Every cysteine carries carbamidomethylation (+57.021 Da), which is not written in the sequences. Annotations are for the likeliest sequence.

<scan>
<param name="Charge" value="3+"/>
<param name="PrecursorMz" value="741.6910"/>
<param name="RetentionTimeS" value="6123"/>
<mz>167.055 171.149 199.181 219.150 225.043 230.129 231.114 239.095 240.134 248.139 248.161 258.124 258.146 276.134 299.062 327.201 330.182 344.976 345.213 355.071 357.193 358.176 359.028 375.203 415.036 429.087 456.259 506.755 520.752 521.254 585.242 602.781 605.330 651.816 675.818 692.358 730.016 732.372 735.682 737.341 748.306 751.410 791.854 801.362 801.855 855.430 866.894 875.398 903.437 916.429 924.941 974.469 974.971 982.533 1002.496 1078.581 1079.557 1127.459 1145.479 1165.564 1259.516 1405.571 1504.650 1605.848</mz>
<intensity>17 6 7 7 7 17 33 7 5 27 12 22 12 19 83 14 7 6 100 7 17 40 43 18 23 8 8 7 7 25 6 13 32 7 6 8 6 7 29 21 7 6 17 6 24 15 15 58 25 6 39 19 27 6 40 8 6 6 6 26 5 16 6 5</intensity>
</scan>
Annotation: 248.139 = a2 | 248.161 = y2 | 258.124 = b2-H2O | 276.134 = b2 | 327.201 = y3-H2O | 345.213 = y3 | 357.193 = b3-H2O | 358.176 = b3-NH3 | 375.203 = b3 | 456.259 = b4-H2O | 520.752 = b9-H2O^2+ | 602.781 = b10-NH3^2+ | 605.330 = y5 | 651.816 = y10^2+ | 675.818 = b11-H2O^2+ | 692.358 = y6 | 732.372 = b6-H2O | 735.682 = parent-H2O^3+ | 737.341 = y12^2+ | 801.362 = b13-NH3^2+ | 801.855 = y13^2+ | 855.430 = y7 | 866.894 = y14-NH3^2+ | 875.398 = y14^2+ | 903.437 = b8-H2O | 916.429 = y15-NH3^2+ | 924.941 = y15^2+ | 974.469 = y16^2+ | 974.971 = y16^2+ iso1 | 1002.496 = y8 | 1165.564 = y9
Peptide: QFVVFEGNHYFYSPYPTK
How sure: 0.99
Modified residues: none | Molecular formula: C109H143N23O28 | Intensity explained: 62% | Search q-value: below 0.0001 | From protein: Dolichyl-diphosphooligosaccharide--protein glycosyltransferase subunit 1 (Rpn1, Q91YQ5) | Observed mass: 2222.051 Da

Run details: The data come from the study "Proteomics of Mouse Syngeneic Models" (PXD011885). Source organism: Mus musculus. Recorded for this sample: strain: CT26; tumor type: colorectal cancer; extract: membrane-enriched fraction. The sample was digested using trypsin. The instrument was Q Exactive, and the fragmentation method was HCD.